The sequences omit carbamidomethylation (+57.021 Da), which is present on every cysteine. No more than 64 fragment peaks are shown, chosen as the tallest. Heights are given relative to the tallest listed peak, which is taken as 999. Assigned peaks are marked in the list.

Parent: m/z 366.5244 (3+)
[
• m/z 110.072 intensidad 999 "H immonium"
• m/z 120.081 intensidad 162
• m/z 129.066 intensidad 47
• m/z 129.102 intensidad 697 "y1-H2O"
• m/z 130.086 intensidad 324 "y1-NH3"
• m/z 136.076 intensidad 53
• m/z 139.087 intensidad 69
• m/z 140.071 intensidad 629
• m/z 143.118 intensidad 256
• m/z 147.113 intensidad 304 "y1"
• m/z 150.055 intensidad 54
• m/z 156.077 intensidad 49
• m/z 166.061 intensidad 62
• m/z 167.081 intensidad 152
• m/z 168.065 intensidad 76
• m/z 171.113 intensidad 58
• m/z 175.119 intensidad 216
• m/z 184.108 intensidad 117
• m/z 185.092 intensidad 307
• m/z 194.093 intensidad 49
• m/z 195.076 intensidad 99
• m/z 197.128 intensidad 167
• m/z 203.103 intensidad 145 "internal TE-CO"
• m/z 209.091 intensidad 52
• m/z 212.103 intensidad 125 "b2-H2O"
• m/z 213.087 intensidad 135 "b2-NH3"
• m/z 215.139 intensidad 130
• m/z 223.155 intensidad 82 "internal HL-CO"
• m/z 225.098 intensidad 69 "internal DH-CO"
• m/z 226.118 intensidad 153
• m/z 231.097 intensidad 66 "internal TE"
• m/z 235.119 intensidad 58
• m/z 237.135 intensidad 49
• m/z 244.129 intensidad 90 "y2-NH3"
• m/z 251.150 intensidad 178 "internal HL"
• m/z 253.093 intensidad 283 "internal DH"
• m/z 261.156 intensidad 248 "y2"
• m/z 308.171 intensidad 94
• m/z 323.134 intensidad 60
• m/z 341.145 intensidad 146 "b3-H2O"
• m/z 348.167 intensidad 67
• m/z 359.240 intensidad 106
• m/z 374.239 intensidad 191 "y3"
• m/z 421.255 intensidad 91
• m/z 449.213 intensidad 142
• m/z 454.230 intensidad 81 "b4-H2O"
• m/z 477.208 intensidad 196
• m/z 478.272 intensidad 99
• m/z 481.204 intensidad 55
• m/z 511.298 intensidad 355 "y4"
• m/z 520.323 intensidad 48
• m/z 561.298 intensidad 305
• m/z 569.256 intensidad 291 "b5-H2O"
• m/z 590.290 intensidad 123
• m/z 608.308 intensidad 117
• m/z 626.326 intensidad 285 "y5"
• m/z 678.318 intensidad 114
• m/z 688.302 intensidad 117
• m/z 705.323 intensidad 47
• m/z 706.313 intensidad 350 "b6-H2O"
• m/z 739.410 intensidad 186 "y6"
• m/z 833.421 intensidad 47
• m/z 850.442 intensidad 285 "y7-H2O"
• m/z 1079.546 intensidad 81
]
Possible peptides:
1. QTELDHLNK [0.99]
PTMs: none
Molecular formula: C46H76N14O17
Calculated monoisotopic mass: 1096.5513 Da
Backbone bonds with an ion: 6 of 8
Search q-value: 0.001
Observed mass: 1096.551 Da
Order taken from the database: Q1-E3

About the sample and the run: Organisms in this study: Spodoptera frugiperda and Trichoplusia ni. Recorded for this sample: strain: Sf21; material: cells; extract: tryptic peptides, high pH reversed-phase prefractionated; method: MaxQuant Andromeda peak list, HCD FTMS. The protease used was trypsin. Multiply charged fragments may be listed at their singly charged m/z, since the data were charge-deconvoluted.